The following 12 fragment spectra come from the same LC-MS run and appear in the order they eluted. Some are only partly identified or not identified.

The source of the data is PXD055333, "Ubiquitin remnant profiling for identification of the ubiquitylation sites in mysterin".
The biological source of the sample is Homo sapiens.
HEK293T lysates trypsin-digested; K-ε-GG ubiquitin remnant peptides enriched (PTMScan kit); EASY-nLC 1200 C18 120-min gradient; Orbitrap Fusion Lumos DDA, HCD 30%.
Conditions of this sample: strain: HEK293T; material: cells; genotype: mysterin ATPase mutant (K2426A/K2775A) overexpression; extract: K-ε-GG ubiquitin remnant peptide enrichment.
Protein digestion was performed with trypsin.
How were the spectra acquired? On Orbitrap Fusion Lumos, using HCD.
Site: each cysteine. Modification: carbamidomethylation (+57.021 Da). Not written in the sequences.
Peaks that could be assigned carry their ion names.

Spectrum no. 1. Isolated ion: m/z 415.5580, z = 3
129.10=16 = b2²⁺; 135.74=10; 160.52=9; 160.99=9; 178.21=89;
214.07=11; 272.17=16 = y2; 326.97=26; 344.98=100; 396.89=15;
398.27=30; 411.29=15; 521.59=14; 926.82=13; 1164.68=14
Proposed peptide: KKEESEK[GG]PR
P(correct): 75%
Runners-up: KK[GG]EESEKPR, 15%
Protein's organism: Homo sapiens

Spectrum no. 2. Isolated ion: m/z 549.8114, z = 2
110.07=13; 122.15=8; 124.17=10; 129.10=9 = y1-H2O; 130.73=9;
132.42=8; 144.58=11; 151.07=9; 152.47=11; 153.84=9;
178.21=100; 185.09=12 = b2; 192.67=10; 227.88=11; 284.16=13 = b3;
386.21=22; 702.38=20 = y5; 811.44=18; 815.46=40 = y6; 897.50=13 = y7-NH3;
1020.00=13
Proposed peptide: SPVLDTK[GG]PK
P(correct): 85%
Runners-up: SPVLDTKPK[GG], 5%
Elemental formula: C48H83N13O16
Protein's organism: Homo sapiens

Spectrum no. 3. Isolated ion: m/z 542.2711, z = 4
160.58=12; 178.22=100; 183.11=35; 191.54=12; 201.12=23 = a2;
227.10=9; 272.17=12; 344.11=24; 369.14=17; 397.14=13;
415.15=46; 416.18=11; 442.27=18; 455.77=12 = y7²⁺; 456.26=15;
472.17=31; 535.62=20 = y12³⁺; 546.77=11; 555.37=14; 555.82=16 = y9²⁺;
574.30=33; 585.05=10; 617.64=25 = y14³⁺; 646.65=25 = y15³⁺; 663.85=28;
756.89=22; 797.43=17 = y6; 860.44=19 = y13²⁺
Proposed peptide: EVSMDDHK[GG]LSLDELHRK
P(correct): 90%
Elemental formula: C90H148N28O32S
Protein's organism: Homo sapiens

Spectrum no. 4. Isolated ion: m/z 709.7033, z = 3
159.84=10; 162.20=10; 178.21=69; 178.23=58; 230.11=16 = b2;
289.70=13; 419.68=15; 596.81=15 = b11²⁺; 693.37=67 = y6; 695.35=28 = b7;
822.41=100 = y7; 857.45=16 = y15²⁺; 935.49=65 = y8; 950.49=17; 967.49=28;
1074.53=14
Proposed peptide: TQLAHGSPTGK[GG]IEGFTNVR
P(correct): 90%
Elemental formula: C91H147N29O30
Protein's organism: Homo sapiens

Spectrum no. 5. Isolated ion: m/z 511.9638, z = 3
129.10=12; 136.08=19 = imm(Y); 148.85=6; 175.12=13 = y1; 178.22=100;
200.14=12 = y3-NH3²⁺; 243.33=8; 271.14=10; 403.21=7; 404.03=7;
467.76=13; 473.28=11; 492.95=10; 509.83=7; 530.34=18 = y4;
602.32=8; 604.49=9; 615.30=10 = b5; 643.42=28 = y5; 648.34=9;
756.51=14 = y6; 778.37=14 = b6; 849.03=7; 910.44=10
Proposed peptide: K[GG]SDGIYIINLKR
P(correct): 90%
Elemental formula: C68H116N20O20

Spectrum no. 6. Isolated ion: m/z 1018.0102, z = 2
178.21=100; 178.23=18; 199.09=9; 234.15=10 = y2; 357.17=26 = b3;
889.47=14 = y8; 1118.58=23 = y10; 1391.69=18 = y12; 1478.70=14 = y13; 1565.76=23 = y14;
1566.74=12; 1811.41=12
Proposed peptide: LQDLSSCITQGK[GG]DAAVSK
P(correct): 90%
Elemental formula: C83H143N25O32S
Protein's organism: Homo sapiens

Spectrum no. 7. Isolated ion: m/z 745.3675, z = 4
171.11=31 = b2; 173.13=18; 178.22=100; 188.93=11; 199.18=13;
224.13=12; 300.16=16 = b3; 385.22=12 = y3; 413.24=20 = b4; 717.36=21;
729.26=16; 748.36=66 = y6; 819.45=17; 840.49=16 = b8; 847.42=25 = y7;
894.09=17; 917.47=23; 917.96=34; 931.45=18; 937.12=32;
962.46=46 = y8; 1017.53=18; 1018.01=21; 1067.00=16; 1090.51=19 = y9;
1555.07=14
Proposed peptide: AVEILKDAFK[GG]SNDSQQQDVSEFTHK
P(correct): 75%
Runners-up: AVEILK[GG]DAFKSNDSQQQDVSEFTHK, 15%
Protein's organism: Homo sapiens

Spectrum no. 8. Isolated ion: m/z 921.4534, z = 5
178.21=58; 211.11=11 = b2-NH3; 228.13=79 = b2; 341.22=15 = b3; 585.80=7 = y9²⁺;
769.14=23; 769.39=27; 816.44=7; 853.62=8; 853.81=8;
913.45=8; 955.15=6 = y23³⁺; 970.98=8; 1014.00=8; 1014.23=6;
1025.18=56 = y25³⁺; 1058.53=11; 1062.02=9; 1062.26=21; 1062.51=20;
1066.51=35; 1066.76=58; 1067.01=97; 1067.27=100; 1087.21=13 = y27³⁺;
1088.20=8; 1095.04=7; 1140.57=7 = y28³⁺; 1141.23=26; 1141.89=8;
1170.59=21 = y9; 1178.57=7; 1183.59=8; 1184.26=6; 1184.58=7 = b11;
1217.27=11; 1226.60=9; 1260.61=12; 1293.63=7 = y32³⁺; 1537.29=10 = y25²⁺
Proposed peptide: LNIPDTATETQCSVPIQCTDKTDKQEALFKPQAK[GG]DDINR
P(correct): 60%

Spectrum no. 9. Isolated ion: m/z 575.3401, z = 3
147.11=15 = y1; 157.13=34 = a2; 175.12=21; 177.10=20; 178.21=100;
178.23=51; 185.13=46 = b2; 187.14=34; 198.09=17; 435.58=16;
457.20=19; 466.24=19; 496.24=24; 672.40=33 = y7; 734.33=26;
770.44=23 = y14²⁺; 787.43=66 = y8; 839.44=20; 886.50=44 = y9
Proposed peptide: IALALNK[GG]VDGANVALK
P(correct): 90%
Elemental formula: C76H134N22O23
Protein's organism: Homo sapiens

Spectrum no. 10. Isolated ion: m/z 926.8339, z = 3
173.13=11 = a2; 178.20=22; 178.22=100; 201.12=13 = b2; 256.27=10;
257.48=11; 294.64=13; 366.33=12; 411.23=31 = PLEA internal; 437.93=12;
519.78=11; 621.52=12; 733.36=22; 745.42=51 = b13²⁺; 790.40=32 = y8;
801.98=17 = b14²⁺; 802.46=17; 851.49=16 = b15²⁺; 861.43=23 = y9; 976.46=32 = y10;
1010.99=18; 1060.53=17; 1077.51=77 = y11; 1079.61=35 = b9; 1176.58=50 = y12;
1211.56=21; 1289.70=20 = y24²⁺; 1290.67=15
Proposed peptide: TVLSSHK[GG]VLPLEALVTDAGEVTEAGK
P(correct): 90%
Elemental formula: C121H204N32O42
Protein's organism: Homo sapiens

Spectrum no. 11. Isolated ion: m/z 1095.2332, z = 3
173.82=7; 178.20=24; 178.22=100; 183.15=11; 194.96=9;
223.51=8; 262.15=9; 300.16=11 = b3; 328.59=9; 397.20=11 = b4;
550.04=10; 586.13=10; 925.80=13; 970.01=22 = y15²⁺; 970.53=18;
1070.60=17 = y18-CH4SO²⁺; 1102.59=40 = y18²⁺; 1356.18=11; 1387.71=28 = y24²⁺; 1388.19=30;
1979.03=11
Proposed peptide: ADIPLPEGEASPPAPPLK[GG]QVLEM[Oxidation]QEQLQK
P(correct): 40%
Runners-up: ADIPLPEGEASPPAPPLKQVLEM[Oxidation]QEQLQK[GG], 20%

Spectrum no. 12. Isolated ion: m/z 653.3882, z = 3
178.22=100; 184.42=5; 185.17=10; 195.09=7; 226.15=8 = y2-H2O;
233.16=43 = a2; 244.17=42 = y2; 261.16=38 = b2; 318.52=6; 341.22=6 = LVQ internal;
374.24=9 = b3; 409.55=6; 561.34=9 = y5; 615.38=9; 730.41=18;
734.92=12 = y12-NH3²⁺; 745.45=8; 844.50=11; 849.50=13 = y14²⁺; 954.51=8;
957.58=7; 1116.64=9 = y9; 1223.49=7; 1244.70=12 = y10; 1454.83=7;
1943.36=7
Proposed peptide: LFLVQLQEK[GG]ALFAVPK
P(correct): 90%
Elemental formula: C94H152N22O23
Protein's organism: Homo sapiens